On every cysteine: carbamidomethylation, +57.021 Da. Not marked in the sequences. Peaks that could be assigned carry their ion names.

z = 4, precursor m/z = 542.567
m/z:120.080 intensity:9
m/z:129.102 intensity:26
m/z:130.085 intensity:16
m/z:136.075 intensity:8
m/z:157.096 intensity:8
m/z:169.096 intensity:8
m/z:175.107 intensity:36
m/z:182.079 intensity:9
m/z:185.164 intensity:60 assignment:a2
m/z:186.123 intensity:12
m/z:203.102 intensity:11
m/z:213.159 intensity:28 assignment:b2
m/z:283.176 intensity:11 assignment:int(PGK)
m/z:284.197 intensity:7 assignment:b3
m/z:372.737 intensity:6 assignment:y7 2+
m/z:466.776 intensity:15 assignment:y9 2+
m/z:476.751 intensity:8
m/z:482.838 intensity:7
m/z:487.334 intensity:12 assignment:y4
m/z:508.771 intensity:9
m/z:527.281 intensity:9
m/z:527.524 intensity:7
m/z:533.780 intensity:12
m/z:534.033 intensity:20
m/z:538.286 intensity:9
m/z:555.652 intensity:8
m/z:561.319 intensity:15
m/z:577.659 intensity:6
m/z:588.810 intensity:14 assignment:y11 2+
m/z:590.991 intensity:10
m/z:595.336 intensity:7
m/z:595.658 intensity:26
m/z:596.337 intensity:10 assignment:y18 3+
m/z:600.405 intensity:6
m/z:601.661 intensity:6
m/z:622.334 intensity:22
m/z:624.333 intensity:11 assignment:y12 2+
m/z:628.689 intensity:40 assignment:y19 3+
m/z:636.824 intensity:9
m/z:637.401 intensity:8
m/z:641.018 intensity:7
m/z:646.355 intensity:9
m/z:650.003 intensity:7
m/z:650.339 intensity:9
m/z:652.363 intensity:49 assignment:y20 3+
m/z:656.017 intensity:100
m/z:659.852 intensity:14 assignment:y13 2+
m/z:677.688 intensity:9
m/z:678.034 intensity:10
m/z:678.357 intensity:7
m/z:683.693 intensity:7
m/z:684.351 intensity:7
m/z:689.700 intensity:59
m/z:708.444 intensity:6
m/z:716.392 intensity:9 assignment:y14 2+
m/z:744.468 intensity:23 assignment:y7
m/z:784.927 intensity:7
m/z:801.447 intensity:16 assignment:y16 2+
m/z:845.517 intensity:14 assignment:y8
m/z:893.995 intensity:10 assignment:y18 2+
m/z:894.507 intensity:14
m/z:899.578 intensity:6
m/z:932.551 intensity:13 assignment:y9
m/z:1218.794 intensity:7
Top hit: IVAPGKGILAADESTGSIAKRL
Confidence: high
Could also be: -
Mods: none
Theoretical neutral mass: 2166.2372 Da
Intensity explained: 37%
From protein: Fructose-bisphosphate aldolase A (ALDOA, P04075)
Residues: 23-44
Protein's organism: Homo sapiens

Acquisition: The sample comes from Homo sapiens. Note that fragmentation was by HCD.